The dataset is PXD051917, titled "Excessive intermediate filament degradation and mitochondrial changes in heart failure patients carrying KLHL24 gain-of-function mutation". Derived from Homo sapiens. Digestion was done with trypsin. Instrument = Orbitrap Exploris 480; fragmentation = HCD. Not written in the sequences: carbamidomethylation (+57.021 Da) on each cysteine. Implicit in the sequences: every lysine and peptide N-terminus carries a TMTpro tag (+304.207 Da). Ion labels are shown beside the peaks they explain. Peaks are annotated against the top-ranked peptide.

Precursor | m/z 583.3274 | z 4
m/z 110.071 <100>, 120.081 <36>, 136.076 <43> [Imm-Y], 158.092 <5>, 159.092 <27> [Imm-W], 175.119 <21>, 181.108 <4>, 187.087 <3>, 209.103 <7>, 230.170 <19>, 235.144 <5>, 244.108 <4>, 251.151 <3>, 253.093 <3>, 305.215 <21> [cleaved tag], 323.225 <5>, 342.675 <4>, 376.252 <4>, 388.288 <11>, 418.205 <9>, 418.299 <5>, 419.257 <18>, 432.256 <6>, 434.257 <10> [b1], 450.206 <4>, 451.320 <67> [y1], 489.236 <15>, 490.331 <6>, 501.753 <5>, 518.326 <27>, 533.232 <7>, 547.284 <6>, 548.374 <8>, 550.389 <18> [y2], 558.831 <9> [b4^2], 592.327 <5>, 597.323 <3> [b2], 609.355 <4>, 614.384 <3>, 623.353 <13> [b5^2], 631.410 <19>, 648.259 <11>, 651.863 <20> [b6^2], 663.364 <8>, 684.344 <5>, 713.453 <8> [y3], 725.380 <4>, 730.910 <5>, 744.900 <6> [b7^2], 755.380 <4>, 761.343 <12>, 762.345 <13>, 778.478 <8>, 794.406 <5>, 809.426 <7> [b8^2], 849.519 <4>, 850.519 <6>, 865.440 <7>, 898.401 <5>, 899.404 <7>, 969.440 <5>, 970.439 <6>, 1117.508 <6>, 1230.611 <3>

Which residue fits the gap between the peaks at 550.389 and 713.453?
Spacing 163.064 -> tyrosine (Y), residue mass 163.063.

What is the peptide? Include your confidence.
#1 EYSKEGWEYVK: very high
Further peaks fit a co-eluting peptide: NVLFAHLDDNER (3+), giving y1 at 175.119 | y3 at 418.205 | b2 at 518.326 | y4 at 533.232 | b3 at 631.410 | y5 at 648.259 | y6 at 761.343 | b4 at 778.478 | b5 at 849.519 | y7 at 898.401 | y8 at 969.440